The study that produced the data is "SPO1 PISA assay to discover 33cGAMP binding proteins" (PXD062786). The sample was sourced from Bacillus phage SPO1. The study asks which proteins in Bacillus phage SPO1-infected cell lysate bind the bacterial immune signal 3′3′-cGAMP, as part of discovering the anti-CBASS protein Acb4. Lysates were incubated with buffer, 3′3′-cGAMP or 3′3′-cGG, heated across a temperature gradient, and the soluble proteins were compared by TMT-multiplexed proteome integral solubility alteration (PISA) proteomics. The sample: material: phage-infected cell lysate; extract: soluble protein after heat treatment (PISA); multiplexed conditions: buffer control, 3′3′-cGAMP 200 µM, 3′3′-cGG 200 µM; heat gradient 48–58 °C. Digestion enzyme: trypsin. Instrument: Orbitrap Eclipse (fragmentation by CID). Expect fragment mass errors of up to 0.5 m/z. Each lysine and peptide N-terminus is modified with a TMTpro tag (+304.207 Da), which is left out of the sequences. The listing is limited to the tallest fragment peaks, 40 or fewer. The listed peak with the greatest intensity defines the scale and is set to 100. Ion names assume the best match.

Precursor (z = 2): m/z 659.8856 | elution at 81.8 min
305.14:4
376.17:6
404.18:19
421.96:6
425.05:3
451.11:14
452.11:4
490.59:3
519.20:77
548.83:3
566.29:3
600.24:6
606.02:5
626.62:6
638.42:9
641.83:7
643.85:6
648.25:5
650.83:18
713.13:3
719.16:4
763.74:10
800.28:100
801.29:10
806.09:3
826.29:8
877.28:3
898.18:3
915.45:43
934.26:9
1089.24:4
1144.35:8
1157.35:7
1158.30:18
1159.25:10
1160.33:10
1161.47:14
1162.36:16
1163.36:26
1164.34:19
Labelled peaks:
a1 376.17
b1 404.18
y4-NH3 425.05
b2 519.20
y6 600.24
parent-H2O++ 650.83
y7 713.13
b4 719.16
y8 800.28
y8 13C 801.29
b6 877.28
y9 915.45
b7 934.26
b9 1144.35
Proposed peptide: VN(+0.98)SISAGPIR (99%)
Theoretical neutral mass: 1317.7577 Da | Mass error: -0.8 ppm | Explained intensity: 58% | Residues whose order the peaks leave open: S5-A6, P8-I9